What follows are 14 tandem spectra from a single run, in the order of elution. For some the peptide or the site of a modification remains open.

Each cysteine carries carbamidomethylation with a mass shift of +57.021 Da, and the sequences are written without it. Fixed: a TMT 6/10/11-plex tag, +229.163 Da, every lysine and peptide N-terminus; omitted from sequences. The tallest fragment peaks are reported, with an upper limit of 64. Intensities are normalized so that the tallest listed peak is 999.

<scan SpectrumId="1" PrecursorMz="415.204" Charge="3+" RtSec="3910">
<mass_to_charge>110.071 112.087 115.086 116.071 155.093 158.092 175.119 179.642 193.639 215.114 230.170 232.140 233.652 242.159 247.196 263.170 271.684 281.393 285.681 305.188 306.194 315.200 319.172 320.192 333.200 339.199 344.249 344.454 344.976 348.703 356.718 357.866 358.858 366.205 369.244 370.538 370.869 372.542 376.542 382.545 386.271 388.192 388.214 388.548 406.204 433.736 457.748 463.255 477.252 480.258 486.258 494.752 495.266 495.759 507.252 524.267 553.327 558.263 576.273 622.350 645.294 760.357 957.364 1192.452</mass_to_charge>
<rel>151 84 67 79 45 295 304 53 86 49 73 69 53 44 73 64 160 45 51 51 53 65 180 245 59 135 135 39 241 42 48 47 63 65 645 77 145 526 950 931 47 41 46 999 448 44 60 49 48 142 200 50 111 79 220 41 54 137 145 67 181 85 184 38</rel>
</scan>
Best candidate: RPSS(ph)TSSGR
Confidence: 98%
Other possibilities: none
Molecular formula: C43[13C]4H84N16[15N]O20P
Calculated mass: 1242.5921 Da
Backbone bonds with an ion: 7 of 8
Residues the ladder does not order: P2-S3
Explained peaks: 112.087 -> imm(R-NH3); 158.092 -> y(1)-NH3; 175.119 -> y(1); 193.639 -> b(1)²⁺; 215.114 -> y(2)-NH3; 230.170 -> whole tag; 232.140 -> y(2); 233.652 -> b(2)-NH3²⁺; 285.681 -> b(3)²⁺; 319.172 -> y(3); 320.192 -> b(4)-H3PO4²⁺; 382.545 -> precursor-H3PO4³⁺; 386.271 -> b(1); 388.192 -> y(4)-H2O; 406.204 -> y(4); 457.748 -> b(7)-H3PO4²⁺; 486.258 -> b(8)-H3PO4²⁺; 507.252 -> y(5); 553.327 -> b(3)-NH3; 576.273 -> y(6)-H3PO4; 760.357 -> y(8)-H3PO4

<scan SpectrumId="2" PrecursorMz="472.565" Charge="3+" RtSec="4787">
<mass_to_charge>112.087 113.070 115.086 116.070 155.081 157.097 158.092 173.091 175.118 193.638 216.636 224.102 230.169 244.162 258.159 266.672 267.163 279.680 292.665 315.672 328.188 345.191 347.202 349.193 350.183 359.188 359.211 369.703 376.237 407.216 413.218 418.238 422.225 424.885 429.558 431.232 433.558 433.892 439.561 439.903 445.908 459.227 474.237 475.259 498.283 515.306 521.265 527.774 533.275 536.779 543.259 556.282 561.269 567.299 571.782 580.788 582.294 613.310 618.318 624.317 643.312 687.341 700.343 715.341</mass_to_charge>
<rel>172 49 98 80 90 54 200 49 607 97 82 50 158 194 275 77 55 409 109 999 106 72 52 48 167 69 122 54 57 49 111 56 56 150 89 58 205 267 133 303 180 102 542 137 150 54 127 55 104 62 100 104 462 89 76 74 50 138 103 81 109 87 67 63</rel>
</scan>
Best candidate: ERAS(ph)STGATAR
Confidence: 80%
Other possibilities: ERASST(ph)GATAR (prob. 10%); ERASS(ph)TGATAR (prob. 10%)
The site of the modification is ambiguous.
Explained peaks (best match): 112.087 -> imm(R-NH3); 158.092 -> y(1)-NH3; 175.118 -> y(1); 230.169 -> whole tag; 258.159 -> b(2)²⁺; 328.188 -> b(4)-H3PO4²⁺; 347.202 -> y(3); 359.211 -> b(1); 418.238 -> y(4); 422.225 -> b(6)-H3PO4²⁺; 439.903 -> precursor-H3PO4³⁺; 475.259 -> y(5); 498.283 -> b(2)-NH3; 515.306 -> b(2); 536.779 -> b(9)-H3PO4²⁺

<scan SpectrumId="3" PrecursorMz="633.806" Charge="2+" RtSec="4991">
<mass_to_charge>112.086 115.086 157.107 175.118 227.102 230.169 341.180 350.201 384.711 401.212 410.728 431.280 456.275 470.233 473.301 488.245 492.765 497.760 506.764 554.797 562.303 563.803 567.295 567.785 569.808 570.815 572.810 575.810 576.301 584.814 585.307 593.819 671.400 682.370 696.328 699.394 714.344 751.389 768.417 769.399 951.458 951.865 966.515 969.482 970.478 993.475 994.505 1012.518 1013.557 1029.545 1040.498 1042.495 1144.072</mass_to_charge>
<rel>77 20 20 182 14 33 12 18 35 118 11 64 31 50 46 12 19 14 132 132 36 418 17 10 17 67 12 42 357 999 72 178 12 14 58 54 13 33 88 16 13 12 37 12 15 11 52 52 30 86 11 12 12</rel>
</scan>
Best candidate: SRPES(ph)PER
Confidence: 95%
Other possibilities: none
Molecular formula: C46[13C]4H85N15[15N]O20P
Calculated mass: 1265.5968 Da
Backbone bonds with an ion: 4 of 7
Residues the ladder does not order: S1-R2, P3-E4, P6-E7
Explained peaks: 112.086 -> imm(R-NH3); 157.107 -> y(1)-H2O; 175.118 -> y(1); 227.102 -> int. PE; 230.169 -> whole tag; 350.201 -> b(4)²⁺; 384.711 -> b(5)-H3PO4²⁺; 401.212 -> y(3); 456.275 -> b(2)-NH3; 470.233 -> y(4)-H3PO4; 473.301 -> b(2); 497.760 -> b(7)-H3PO4²⁺; 584.814 -> precursor-H3PO4²⁺; 671.400 -> a(4); 682.370 -> b(4)-NH3; 696.328 -> y(6)-H3PO4; 699.394 -> b(4); 768.417 -> b(5)-H3PO4; 994.505 -> b(7)-H3PO4

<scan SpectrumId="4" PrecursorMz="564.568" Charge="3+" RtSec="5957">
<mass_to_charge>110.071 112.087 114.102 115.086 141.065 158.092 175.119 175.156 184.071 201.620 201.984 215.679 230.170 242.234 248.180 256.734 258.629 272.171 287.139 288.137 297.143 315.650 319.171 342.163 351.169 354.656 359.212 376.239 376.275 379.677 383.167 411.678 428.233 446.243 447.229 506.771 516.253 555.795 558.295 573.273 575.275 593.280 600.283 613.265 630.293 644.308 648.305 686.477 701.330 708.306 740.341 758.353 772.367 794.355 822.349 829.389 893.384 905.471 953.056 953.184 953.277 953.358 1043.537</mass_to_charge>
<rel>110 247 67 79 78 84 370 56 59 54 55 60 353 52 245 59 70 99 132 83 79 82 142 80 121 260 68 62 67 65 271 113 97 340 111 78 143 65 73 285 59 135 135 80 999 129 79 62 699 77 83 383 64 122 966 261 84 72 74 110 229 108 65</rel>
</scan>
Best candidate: ESM(ox)DGGAAGGS(ph)GAGSR
Confidence: 98%
Other possibilities: none
Molecular formula: C58[13C]4H104N20[15N]O30PS
Calculated mass: 1690.6821 Da
Backbone bonds with an ion: 9 of 15
Residues the ladder does not order: A8-S11, G12-A13, G14-S15
Explained peaks: 112.087 -> imm(R-NH3); 158.092 -> y(1)-NH3; 175.119 -> y(1); 230.170 -> whole tag; 258.629 -> y(6)-H3PO4²⁺; 287.139 -> y(7)-H3PO4²⁺; 315.650 -> y(8)-H3PO4²⁺; 319.171 -> y(3); 351.169 -> y(9)-H3PO4²⁺; 359.212 -> b(1); 428.233 -> b(2)-H2O; 446.243 -> b(2); 447.229 -> y(5); 516.253 -> y(6)-H3PO4; 573.273 -> y(7)-H3PO4; 593.280 -> b(3); 630.293 -> y(8)-H3PO4; 644.308 -> b(4)-CH4SO; 701.330 -> y(9)-H3PO4; 708.306 -> b(4); 758.353 -> b(6)-CH4SO; 772.367 -> y(10)-H3PO4; 794.355 -> a(6); 822.349 -> b(6); 829.389 -> y(11)-H3PO4; 893.384 -> b(7)

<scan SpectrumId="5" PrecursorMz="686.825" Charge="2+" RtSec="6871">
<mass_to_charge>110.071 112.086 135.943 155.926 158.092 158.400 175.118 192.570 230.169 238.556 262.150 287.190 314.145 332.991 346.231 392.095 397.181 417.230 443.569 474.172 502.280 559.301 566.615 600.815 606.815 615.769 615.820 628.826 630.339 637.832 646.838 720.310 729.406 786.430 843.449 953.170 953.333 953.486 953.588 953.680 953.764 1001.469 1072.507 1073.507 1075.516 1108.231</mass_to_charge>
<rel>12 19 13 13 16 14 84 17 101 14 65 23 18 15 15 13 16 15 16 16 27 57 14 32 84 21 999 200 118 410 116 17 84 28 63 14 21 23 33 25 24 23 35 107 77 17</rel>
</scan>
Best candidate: GSGAGAVGGTS(ph)SR
Confidence: 70%
Other possibilities: GSGAGAVGGT(ph)SSR (prob. 20%); GSGAGAVGGTSS(ph)R (prob. 5%)
The site of the modification is ambiguous.
Explained peaks (best match): 112.086 -> imm(R-NH3); 158.092 -> y(1)-NH3; 175.118 -> y(1); 230.169 -> whole tag; 262.150 -> y(2); 287.190 -> b(1); 346.231 -> a(2); 502.280 -> b(4); 559.301 -> b(5); 630.339 -> b(6); 637.832 -> precursor-H3PO4²⁺; 729.406 -> b(7); 786.430 -> b(8); 843.449 -> b(9)

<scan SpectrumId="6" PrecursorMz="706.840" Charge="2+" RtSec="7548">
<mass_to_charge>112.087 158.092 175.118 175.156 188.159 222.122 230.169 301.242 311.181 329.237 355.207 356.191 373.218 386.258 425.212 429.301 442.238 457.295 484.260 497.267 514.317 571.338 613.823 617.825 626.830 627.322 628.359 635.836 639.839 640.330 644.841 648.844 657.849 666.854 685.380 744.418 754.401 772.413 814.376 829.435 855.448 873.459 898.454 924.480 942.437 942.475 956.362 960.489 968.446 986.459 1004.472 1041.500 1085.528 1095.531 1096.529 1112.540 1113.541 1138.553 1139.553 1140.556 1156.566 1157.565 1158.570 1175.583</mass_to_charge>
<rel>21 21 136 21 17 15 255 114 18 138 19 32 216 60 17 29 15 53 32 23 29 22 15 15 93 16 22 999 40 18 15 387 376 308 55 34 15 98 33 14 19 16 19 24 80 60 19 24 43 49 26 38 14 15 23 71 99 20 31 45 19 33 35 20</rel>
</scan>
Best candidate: VGAGGGGSTS(ph)PTR
Confidence: 99%
Other possibilities: none
Molecular formula: C51[13C]4H95N17[15N]O23P
Calculated mass: 1411.6660 Da
Backbone bonds with an ion: 11 of 12
Residues the ladder does not order: P11-T12
Explained peaks: 112.087 -> imm(R-NH3); 158.092 -> y(1)-NH3; 175.118 -> y(1); 230.169 -> whole tag; 301.242 -> a(1); 329.237 -> b(1); 355.207 -> y(3)-H2O; 356.191 -> y(3)-NH3; 373.218 -> y(3); 386.258 -> b(2); 429.301 -> a(3); 442.238 -> y(4)-H3PO4; 457.295 -> b(3); 514.317 -> b(4); 571.338 -> b(5); 628.359 -> b(6); 657.849 -> precursor-H3PO4²⁺; 685.380 -> b(7); 744.418 -> a(8); 754.401 -> b(8)-H2O; 772.413 -> b(8); 855.448 -> b(9)-H2O; 873.459 -> b(9); 942.475 -> b(10)-H3PO4; 986.459 -> y(12)-H3PO4

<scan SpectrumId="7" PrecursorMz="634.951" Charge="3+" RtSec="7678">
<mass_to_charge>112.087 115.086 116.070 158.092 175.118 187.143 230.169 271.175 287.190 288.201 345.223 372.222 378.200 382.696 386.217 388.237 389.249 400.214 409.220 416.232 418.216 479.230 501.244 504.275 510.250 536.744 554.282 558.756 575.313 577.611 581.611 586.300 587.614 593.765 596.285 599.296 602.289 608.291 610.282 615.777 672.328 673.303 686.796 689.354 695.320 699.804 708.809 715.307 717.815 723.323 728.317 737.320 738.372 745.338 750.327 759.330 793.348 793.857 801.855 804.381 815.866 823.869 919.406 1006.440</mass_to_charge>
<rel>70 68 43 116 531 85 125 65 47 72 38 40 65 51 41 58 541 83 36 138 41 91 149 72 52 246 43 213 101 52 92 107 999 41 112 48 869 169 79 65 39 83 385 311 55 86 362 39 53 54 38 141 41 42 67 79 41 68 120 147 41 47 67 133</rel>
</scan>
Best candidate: GETS(ph)GRSDDNADTIR
Confidence: 75%
Other possibilities: GET(ph)SGRSDDNADTIR (prob. 20%)
The site of the modification is ambiguous.
Explained peaks (best match): 112.087 -> imm(R-NH3); 158.092 -> y(1)-NH3; 175.118 -> y(1); 230.169 -> whole tag; 271.175 -> y(2)-NH3; 287.190 -> b(1); 288.201 -> y(2); 372.222 -> y(3)-NH3; 388.237 -> a(2); 389.249 -> y(3); 400.214 -> b(6)-H3PO4²⁺; 416.232 -> b(2); 501.244 -> b(8)-H3PO4²⁺; 504.275 -> y(4); 558.756 -> b(9)-H3PO4²⁺; 575.313 -> y(5); 586.300 -> b(4)-H3PO4; 602.289 -> precursor-H3PO4³⁺; 610.282 -> y(11)²⁺; 615.777 -> b(10)-H3PO4²⁺; 672.328 -> y(6)-NH3; 689.354 -> y(6); 695.320 -> y(13)-H3PO4²⁺; 708.809 -> b(12)-H3PO4²⁺; 759.330 -> b(13)-H3PO4²⁺; 804.381 -> y(7); 919.406 -> y(8); 1006.440 -> y(9)

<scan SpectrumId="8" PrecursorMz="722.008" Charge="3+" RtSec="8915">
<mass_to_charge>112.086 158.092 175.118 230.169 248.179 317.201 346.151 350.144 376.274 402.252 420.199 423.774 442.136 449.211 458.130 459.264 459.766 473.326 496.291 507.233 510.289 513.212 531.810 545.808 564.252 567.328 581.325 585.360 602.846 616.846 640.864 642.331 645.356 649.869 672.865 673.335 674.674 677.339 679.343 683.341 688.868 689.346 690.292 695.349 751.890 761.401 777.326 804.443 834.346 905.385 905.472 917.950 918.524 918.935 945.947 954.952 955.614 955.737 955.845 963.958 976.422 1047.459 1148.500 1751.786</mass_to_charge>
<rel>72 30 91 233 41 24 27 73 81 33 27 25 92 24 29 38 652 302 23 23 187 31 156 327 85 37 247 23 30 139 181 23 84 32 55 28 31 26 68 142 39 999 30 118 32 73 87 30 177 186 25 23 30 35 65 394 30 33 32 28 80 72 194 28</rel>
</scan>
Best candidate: SKEDTAAAGSGS(ph)GSGMGR
Confidence: 95%
Other possibilities: none
Molecular formula: C77[13C]8H145N24[15N]2O35PS
Calculated mass: 2163.0033 Da
Backbone bonds with an ion: 13 of 17
Residues the ladder does not order: K2-E3, G11-S12, G15-G17
Explained peaks: 112.086 -> imm(R-NH3); 158.092 -> y(1)-NH3; 175.118 -> y(1); 230.169 -> whole tag; 317.201 -> b(1); 346.151 -> y(3)-NH3; 402.252 -> b(3)²⁺; 420.199 -> y(4); 459.766 -> b(4)²⁺; 507.233 -> y(5); 510.289 -> b(5)²⁺; 545.808 -> b(6)²⁺; 564.252 -> y(6); 581.325 -> b(7)²⁺; 616.846 -> b(8)²⁺; 645.356 -> b(9)²⁺; 688.868 -> b(10)²⁺; 689.346 -> precursor-H3PO4³⁺; 690.292 -> y(8)-H3PO4; 751.890 -> b(12)-H3PO4²⁺; 777.326 -> y(9)-H3PO4; 834.346 -> y(10)-H3PO4; 905.385 -> y(11)-H3PO4; 917.950 -> b(16)-H3PO4²⁺; 918.524 -> b(4); 976.422 -> y(12)-H3PO4; 1047.459 -> y(13)-H3PO4; 1148.500 -> y(14)-H3PO4

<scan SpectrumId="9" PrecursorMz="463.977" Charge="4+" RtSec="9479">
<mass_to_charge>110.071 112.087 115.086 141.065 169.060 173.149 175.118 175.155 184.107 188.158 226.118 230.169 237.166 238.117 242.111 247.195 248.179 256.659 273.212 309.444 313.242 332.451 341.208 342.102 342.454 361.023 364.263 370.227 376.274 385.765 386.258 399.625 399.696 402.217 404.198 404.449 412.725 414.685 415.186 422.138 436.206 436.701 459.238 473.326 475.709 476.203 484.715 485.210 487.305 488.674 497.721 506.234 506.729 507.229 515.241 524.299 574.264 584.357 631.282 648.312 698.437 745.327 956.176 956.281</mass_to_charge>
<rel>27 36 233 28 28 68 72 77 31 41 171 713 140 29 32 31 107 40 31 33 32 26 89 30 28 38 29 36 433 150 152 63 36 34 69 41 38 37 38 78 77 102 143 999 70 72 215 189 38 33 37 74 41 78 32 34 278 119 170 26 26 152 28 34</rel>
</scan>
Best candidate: DGGDGNT(ph)ASAPQPK
Confidence: 55%
Other possibilities: DGGDGNTAS(ph)APQPK (prob. 45%)
The site of the modification is ambiguous.
Explained peaks (best match): 230.169 -> whole tag; 237.166 -> y(2)²⁺; 341.208 -> y(4)-NH3²⁺; 376.274 -> y(1); 402.217 -> b(2); 459.238 -> b(3); 473.326 -> y(2); 574.264 -> b(4); 584.357 -> y(3)-NH3; 631.282 -> b(5); 698.437 -> y(4); 745.327 -> b(6)

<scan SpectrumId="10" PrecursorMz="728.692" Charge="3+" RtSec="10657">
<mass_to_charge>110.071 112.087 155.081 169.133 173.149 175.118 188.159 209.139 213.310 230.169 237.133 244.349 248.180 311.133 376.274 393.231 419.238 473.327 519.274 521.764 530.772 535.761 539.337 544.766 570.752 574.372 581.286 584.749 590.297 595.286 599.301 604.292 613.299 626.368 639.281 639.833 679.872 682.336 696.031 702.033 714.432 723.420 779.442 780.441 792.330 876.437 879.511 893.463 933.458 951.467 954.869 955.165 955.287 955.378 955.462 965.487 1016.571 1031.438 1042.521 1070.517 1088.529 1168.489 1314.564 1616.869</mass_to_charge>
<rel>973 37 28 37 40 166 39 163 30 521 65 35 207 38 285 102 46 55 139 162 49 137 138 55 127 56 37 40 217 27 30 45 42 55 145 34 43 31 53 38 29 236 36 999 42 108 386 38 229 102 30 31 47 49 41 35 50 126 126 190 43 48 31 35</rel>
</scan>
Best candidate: YGS(ph)ATAGGGHHVGPSYK
Confidence: 90%
Other possibilities: YGSAT(ph)AGGGHHVGPSYK (prob. 5%)
The site of the modification is ambiguous.
Molecular formula: C88[13C]8H145N24[15N]2O30P
Calculated mass: 2183.0567 Da
Backbone bonds with an ion: 9 of 16
Residues the ladder does not order: G2-G9
Explained peaks (best match): 110.071 -> imm(H); 155.081 -> int. GP; 209.139 -> int. HV-CO; 230.169 -> whole tag; 237.133 -> int. HV; 376.274 -> y(1); 393.231 -> b(1); 519.274 -> b(3)-H3PO4; 535.761 -> b(10)-H3PO4²⁺; 539.337 -> y(2); 584.749 -> b(10)²⁺; 604.292 -> b(11)-H3PO4²⁺; 626.368 -> y(3); 682.336 -> b(13)-H3PO4²⁺; 696.031 -> precursor-H3PO4³⁺; 723.420 -> y(4); 780.441 -> y(5); 876.437 -> b(8)-H3PO4; 879.511 -> y(6); 933.458 -> b(9)-H3PO4; 1016.571 -> y(7); 1031.438 -> b(9); 1070.517 -> b(10)-H3PO4; 1168.489 -> b(10)

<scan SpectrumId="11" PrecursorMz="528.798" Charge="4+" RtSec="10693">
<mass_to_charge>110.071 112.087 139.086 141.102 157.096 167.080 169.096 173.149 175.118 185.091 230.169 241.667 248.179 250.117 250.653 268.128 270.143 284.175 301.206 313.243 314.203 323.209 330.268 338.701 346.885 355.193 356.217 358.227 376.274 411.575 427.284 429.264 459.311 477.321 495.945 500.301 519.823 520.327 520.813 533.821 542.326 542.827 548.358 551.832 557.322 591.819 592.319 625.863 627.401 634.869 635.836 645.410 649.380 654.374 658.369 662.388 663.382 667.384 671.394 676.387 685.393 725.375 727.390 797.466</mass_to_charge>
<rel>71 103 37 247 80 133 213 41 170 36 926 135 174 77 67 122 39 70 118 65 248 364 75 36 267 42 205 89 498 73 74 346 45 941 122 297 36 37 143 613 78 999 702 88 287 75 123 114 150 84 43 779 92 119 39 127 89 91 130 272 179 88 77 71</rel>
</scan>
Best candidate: AGAAGTS(ph)KPSTPATK
Confidence: 75%
Other possibilities: AGAAGTSKPS(ph)TPATK (prob. 10%); AGAAGTSKPST(ph)PATK (prob. 5%)
The site of the modification is ambiguous.
Explained peaks (best match): 141.102 -> int. PA-CO; 157.096 -> int. PS-CO; 167.080 -> int. PS-H2O; 169.096 -> int. PA; 185.091 -> int. PS; 230.169 -> whole tag; 270.143 -> int. TPA; 301.206 -> b(1); 314.203 -> y(4)-H2O²⁺; 323.209 -> y(4)²⁺; 358.227 -> b(2); 376.274 -> y(1); 429.264 -> b(3); 459.311 -> y(2)-H2O; 477.321 -> y(2); 500.301 -> b(4); 542.827 -> b(8)-H3PO4²⁺; 548.358 -> y(3); 557.322 -> b(5); 591.819 -> b(8)²⁺; 627.401 -> y(4)-H2O; 634.869 -> b(10)-H3PO4²⁺; 645.410 -> y(4); 658.369 -> b(6); 685.393 -> b(11)-H3PO4²⁺; 725.375 -> b(11)-H2O²⁺; 727.390 -> b(7)-H3PO4

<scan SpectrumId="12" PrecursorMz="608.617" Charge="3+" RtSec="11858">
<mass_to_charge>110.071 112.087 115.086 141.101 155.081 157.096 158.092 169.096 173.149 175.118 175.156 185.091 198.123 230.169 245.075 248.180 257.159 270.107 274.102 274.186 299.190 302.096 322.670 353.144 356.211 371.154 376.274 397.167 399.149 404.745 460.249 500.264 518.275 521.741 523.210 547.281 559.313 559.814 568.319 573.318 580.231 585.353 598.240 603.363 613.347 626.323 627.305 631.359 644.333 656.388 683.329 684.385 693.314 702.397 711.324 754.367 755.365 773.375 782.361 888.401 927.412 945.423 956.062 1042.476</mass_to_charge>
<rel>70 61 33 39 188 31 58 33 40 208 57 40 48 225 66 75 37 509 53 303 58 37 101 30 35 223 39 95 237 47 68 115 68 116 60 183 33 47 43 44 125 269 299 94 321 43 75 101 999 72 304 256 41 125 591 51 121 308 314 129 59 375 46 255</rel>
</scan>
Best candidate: S(ph)GSGLAPGDEPSGEVR
Confidence: 98%
Other possibilities: none
Molecular formula: C69[13C]4H120N20[15N]O31P
Calculated mass: 1822.8301 Da
Backbone bonds with an ion: 12 of 15
Residues the ladder does not order: G2-G4, G13-E14
Explained peaks: 112.087 -> imm(R-NH3); 141.101 -> int. AP-CO; 155.081 -> int. PG; 157.096 -> int. PS-CO; 158.092 -> y(1)-NH3; 169.096 -> int. AP; 175.118 -> y(1); 185.091 -> int. PS; 230.169 -> whole tag; 245.075 -> int. DE; 257.159 -> y(2)-NH3; 270.107 -> int. PGD; 274.102 -> int. SGE; 274.186 -> y(2); 302.096 -> int. GDE; 322.670 -> y(6)²⁺; 356.211 -> b(2)-H3PO4; 371.154 -> int. EPSG; 397.167 -> b(1); 399.149 -> int. PGDE; 460.249 -> y(4); 500.264 -> b(4)-H3PO4; 521.741 -> y(10)²⁺; 523.210 -> b(3)-H2O; 547.281 -> y(5); 580.231 -> b(4)-H2O; 598.240 -> b(4); 613.347 -> b(5)-H3PO4; 626.323 -> y(6)-H2O; 627.305 -> y(6)-NH3; 644.333 -> y(6); 683.329 -> a(5); 684.385 -> b(6)-H3PO4; 693.314 -> b(5)-H2O; 711.324 -> b(5); 754.367 -> a(6); 755.365 -> y(7)-H2O; 773.375 -> y(7); 782.361 -> b(6); 888.401 -> y(8); 927.412 -> y(9)-H2O; 945.423 -> y(9); 1042.476 -> y(10)

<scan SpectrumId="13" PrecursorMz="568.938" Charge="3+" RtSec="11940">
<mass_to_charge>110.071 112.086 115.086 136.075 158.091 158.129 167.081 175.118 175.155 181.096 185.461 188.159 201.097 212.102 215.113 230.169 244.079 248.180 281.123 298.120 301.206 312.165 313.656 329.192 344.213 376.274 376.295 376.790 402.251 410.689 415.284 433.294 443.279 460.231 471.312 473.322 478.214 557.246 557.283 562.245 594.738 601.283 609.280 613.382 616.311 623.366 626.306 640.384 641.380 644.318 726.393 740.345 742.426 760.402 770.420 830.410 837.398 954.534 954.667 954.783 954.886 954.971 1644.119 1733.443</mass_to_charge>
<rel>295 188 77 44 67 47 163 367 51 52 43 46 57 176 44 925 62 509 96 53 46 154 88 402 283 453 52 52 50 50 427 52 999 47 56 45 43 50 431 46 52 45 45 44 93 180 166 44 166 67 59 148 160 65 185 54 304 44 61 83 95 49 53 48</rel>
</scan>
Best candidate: GGVPTEPNS(ph)PMPGR
Confidence: 99%
Other possibilities: none
Molecular formula: C66[13C]4H115N19[15N]O25PS
Calculated mass: 1703.7905 Da
Backbone bonds with an ion: 8 of 13
Residues the ladder does not order: G1-G2, P4-T5, P7-S9, P12-G13
Explained peaks: 112.086 -> imm(R-NH3); 158.091 -> y(1)-NH3; 175.118 -> y(1); 212.102 -> int. PN; 215.113 -> y(2)-NH3; 230.169 -> whole tag; 312.165 -> y(3)-NH3; 313.656 -> y(6)-H3PO4²⁺; 329.192 -> y(3); 344.213 -> b(2); 415.284 -> a(3); 443.279 -> b(3); 460.231 -> y(4); 557.283 -> y(5); 613.382 -> a(5); 623.366 -> b(5)-H2O; 626.306 -> y(6)-H3PO4; 641.380 -> b(5); 740.345 -> y(7)-H3PO4; 742.426 -> a(6); 770.420 -> b(6); 837.398 -> y(8)-H3PO4

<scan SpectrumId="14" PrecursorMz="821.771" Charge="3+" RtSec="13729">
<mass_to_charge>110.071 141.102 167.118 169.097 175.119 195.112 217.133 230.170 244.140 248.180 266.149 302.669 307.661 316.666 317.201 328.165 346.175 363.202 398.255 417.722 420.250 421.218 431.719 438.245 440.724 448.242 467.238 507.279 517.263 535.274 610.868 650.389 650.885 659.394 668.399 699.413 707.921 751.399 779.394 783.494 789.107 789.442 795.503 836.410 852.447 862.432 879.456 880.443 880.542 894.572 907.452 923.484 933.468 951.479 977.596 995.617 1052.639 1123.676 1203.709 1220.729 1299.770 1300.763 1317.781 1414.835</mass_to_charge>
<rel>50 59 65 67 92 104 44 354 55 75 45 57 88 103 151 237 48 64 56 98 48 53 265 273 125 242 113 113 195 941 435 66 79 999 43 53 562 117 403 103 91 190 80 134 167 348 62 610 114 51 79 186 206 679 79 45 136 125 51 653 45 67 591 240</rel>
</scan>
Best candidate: SMSPFTAPPPAGTVKPPS(ph)R
Confidence: 99%
Other possibilities: none
Molecular formula: C102[13C]8H178N25[15N]2O32PS
Calculated mass: 2462.2799 Da
Backbone bonds with an ion: 7 of 18
Residues the ladder does not order: P4-F5, P8-S18
Explained peaks: 141.102 -> int. AP-CO; 167.118 -> int. PP-CO; 169.097 -> int. AP; 175.119 -> y(1); 195.112 -> int. PP; 230.170 -> whole tag; 244.140 -> y(2)-H3PO4; 266.149 -> int. APP; 317.201 -> b(1); 328.165 -> int. PFT-H2O; 346.175 -> int. PFT; 363.202 -> int. APPP; 398.255 -> y(5)-H3PO4²⁺; 420.250 -> a(2); 438.245 -> y(4)-H3PO4; 448.242 -> b(2); 507.279 -> a(3); 517.263 -> b(3)-H2O; 535.274 -> b(3); 610.868 -> y(10)-H3PO4²⁺; 659.394 -> y(11)-H3PO4²⁺; 707.921 -> y(12)-H3PO4²⁺; 751.399 -> a(5); 779.394 -> b(5); 783.494 -> int. PAGTVK; 789.107 -> precursor-H3PO4³⁺; 789.442 -> precursor-H3PO4³⁺ iso1; 795.503 -> y(5)-H3PO4; 852.447 -> a(6); 862.432 -> b(6)-H2O; 880.443 -> b(6); 894.572 -> y(6)-H3PO4; 923.484 -> a(7); 933.468 -> b(7)-H2O; 951.479 -> b(7); 995.617 -> y(7)-H3PO4; 1052.639 -> y(8)-H3PO4; 1123.676 -> y(9)-H3PO4; 1220.729 -> y(10)-H3PO4; 1317.781 -> y(11)-H3PO4; 1414.835 -> y(12)-H3PO4

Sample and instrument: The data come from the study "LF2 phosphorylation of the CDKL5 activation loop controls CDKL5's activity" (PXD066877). Biological source: Chlamydomonas reinhardtii. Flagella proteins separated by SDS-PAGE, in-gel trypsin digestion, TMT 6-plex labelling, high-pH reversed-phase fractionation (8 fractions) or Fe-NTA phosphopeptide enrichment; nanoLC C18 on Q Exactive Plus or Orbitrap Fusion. Experimental condition: method: TMT 6-plex, Q Exactive Plus. Proteolytic enzyme: trypsin. Fragmentation mode: HCD.